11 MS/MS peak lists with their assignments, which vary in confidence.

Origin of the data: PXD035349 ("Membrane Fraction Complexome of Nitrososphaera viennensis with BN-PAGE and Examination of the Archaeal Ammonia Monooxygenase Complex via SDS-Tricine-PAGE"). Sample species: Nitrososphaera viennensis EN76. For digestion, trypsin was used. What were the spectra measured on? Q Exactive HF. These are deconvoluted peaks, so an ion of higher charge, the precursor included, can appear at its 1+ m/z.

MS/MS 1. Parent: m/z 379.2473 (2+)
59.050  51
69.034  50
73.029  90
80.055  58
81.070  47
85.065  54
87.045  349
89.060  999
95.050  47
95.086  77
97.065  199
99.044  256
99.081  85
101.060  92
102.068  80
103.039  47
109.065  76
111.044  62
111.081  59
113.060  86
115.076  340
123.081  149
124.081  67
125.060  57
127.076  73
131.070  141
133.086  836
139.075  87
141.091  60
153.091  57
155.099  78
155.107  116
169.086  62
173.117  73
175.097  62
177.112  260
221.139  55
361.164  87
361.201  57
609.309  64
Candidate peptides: unassigned
Measured neutral mass: 756.480 Da

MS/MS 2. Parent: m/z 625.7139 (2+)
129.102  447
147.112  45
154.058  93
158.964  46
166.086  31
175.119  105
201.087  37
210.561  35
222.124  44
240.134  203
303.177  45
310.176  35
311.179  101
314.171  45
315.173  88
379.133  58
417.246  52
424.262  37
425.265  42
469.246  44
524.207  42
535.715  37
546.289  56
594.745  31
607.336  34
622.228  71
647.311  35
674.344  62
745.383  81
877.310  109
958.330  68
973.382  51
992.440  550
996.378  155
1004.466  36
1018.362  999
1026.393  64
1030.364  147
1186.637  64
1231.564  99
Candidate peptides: unassigned
Measured neutral mass: 1249.413 Da

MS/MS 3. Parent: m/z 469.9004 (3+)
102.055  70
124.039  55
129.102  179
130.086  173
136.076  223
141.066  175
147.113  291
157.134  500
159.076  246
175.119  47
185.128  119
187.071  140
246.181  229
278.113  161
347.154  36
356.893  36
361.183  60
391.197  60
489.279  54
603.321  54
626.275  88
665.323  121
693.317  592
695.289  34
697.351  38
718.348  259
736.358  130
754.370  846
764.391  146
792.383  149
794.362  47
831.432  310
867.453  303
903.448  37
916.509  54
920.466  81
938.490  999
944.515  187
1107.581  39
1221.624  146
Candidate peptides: no reliable match
Measured neutral mass: 1406.679 Da

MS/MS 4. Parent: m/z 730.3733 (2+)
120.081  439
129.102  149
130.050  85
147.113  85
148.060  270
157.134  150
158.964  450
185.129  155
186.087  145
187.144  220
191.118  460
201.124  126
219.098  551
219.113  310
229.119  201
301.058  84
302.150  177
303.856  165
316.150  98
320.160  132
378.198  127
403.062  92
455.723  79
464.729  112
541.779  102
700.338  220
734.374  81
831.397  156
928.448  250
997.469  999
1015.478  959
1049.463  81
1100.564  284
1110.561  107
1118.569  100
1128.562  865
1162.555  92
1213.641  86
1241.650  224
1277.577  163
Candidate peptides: none found
Measured neutral mass: 1458.732 Da

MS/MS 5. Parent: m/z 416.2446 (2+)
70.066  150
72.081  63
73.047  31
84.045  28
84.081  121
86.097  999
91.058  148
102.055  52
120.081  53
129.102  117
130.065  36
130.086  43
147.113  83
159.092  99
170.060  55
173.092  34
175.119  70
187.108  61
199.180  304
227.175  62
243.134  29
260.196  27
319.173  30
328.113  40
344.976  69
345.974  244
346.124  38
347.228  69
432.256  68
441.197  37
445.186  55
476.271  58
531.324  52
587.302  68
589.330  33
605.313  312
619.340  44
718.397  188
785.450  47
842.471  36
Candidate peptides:
1) LLEESIK (confidence 0.98)
Monoisotopic mass: 830.4749 Da
Share of listed intensity explained: 64%
Measured neutral mass: 830.475 Da
Fragment assignments: 84.045 is imm(E-H2O), 84.081 is imm(K-NH3), 86.097 is imm(L/I), 102.055 is imm(E), 129.102 is y1-H2O, 130.086 is y1-NH3, 147.113 is y1, 199.180 is a2, 227.175 is b2, 243.134 is int. LE, 260.196 is y2, 328.113 is int. EES-H2O, 346.124 is int. EES, 347.228 is y3, 476.271 is y4, 587.302 is y5-H2O, 605.313 is y5, 718.397 is y6

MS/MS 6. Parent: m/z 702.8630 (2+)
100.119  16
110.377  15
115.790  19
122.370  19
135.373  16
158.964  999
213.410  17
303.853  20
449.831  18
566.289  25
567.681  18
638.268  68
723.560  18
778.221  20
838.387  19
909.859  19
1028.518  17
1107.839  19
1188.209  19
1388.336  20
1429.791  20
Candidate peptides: no reliable match
Measured neutral mass: 1403.711 Da

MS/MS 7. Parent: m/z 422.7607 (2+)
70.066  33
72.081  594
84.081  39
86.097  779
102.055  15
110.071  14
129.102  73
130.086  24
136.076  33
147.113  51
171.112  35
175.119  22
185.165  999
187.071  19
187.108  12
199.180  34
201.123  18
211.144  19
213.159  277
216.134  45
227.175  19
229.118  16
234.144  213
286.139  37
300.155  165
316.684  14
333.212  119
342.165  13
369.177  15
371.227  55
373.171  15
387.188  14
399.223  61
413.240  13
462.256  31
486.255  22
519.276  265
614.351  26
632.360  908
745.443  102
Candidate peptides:
1) VILGEVSK (confidence 0.99)
Monoisotopic mass: 843.5066 Da
Share of listed intensity explained: 95%
Measured neutral mass: 843.507 Da
Fragment assignments: 72.081 is imm(V), 84.081 is imm(K-NH3), 86.097 is imm(L/I), 102.055 is imm(E), 129.102 is y1-H2O, 130.086 is y1-NH3, 147.113 is y1, 171.112 is int. LG, 185.165 is a2, 187.071 is int. GE, 187.108 is int. VS, 199.180 is int. IL-CO, 201.123 is int. EV-CO, 213.159 is b2, 216.134 is y2-H2O, 227.175 is int. IL, 229.118 is int. EV, 234.144 is y2, 286.139 is int. GEV, 300.155 is int. LGE, 316.684 is y6 2+, 333.212 is y3, 373.171 is int. GEVS, 399.223 is int. LGEV, 413.240 is int. ILGE, 462.256 is y4, 519.276 is y5, 614.351 is y6-H2O, 632.360 is y6, 745.443 is y7

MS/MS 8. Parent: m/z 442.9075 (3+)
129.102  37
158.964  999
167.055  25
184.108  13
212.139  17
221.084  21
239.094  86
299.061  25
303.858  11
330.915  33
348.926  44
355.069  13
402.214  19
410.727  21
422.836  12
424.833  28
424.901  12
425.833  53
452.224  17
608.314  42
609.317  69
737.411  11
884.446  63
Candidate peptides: unidentified
Measured neutral mass: 1325.701 Da

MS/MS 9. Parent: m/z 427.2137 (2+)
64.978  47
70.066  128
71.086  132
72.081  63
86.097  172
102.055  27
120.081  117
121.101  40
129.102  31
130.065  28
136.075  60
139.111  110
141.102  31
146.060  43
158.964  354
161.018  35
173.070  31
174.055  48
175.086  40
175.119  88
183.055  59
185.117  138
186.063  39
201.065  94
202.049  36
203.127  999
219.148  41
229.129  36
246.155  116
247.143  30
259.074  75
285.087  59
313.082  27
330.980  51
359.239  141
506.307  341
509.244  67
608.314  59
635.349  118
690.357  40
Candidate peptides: unidentified
Measured neutral mass: 852.413 Da

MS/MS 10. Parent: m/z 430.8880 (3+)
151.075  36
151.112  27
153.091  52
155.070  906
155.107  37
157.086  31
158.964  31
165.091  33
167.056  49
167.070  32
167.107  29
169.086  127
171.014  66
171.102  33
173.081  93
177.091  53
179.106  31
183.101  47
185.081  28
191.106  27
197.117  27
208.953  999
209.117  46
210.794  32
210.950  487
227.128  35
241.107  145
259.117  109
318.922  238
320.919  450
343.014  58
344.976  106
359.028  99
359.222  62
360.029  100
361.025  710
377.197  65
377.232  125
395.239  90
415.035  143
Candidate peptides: no reliable match
Measured neutral mass: 1289.642 Da

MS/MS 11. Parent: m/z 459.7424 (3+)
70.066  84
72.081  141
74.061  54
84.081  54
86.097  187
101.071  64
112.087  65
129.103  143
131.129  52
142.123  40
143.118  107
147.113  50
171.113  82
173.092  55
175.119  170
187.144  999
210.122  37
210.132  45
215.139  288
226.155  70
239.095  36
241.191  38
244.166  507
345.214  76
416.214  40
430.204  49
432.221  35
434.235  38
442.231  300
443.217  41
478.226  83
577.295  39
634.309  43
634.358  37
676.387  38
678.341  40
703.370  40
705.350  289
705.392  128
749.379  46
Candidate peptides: unidentified
Measured neutral mass: 1376.205 Da